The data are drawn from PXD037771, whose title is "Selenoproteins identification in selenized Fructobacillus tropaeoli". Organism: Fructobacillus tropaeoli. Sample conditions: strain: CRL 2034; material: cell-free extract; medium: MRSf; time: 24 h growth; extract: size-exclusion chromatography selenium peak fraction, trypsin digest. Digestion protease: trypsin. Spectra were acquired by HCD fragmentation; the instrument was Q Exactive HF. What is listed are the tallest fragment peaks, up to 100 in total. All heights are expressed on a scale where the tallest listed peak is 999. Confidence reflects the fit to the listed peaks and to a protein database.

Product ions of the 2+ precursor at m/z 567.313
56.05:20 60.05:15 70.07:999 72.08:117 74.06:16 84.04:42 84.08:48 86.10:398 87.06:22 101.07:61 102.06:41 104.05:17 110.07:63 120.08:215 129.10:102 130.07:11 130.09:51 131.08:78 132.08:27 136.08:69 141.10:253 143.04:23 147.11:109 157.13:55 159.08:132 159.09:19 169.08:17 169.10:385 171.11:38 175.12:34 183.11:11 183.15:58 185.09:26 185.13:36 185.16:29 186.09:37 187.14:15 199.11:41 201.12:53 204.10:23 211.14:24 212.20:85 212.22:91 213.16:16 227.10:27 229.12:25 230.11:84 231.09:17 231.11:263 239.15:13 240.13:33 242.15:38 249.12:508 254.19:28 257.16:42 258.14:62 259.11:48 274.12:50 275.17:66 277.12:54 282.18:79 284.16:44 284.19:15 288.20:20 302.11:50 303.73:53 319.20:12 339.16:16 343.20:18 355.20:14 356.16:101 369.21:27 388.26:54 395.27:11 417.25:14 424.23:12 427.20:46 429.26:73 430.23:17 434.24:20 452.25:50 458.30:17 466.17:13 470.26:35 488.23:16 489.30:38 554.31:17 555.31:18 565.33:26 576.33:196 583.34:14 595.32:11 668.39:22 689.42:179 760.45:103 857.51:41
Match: EFPAISTLQK
Posterior probability: 0.99
Alternatives: -
Chemical formula: C52H84N12O16; Intensity explained: 69%; Backbone bonds with an ion: 8 of 9; Protein: NADH-flavin reductase (YwnB) (FTRO_0012410, A0A3F3GYL7); Position in protein: 43-52
Explained peaks: {"imm P": 70.07, "a2": 249.12, "imm L/I": 86.10, "int(PA)": 169.10, "int(PA-CO)": 141.10, "imm F": 120.08, "y5": 576.33, "y6": 689.42, "y1": 147.11, "y7": 760.45, "y1-H2O": 129.10, "b3-H2O": 356.16, "int(PAI)": 282.18, "y8++": 429.26, "y2": 275.17, "y2-NH3": 258.14, "imm Q": 101.07, "int(AI-CO)": 157.13, "b2": 277.12, "y3": 388.26, "int(IS)": 201.12, "y1-NH3": 130.09, "imm K-NH3": 84.08, "b2-H2O": 259.11, "b4-H2O": 427.20, "imm E-H2O": 84.04, "y2-H2O": 257.16, "y8": 857.51, "a1": 102.06, "y4": 489.30, "int(LQ)": 242.15, "int(AI)": 185.13, "int(PAIST)": 470.26, "int(PAIS)": 369.21, "int(TLQ)": 343.20, "int(STLQ)": 430.23, "imm T": 74.06, "imm S": 60.05, "int(PAISTL)": 583.34, "int(IS-H2O)": 183.11}